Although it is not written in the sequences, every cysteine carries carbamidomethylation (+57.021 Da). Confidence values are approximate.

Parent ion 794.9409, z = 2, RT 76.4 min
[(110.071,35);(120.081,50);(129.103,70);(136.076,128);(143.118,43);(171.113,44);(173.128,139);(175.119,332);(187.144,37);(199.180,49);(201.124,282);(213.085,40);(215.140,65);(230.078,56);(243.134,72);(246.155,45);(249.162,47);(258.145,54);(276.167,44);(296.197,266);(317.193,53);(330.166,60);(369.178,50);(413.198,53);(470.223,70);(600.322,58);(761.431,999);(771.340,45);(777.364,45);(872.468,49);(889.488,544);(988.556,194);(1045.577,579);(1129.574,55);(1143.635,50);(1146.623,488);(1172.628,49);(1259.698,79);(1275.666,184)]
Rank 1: LSLETGVQPTFVAAR
Confidence: very high, 99%
Also possible: n/a
PTMs: none | Precursor mass error: +3.3 ppm | Backbone bonds with an ion: 10 of 14 | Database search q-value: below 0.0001 | Protein: GCN5-related N-acetyltransferase (Pden_1796, A1B2Z9) | Location: 112-126 | Protein's organism: Paracoccus denitrificans | Observed mass: 1587.867 Da
Fragment assignments:
immonium F	120.081
int VA-CO	143.118
int VA	171.113
a2	173.128
y1	175.119
b2	201.124
int LE-CO	215.140
int LE	243.134
y2	246.155
int TGV	258.145
b3-H2O	296.197
y3	317.193
int SLE	330.166
y7	761.431
y8-NH3	872.468
y8	889.488
y9	988.556
y10	1045.577
y11	1146.623
y12	1275.666

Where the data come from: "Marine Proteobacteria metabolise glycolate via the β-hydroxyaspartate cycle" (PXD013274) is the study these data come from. Species: Paracoccus denitrificans PD1222. Sample conditions: strain: PD1222; material: cells; time: mid-exponential phase; extract: SDS lysate, tryptic peptides (SP3). The proteins underwent trypsin digestion. The instrument used was Q Exactive.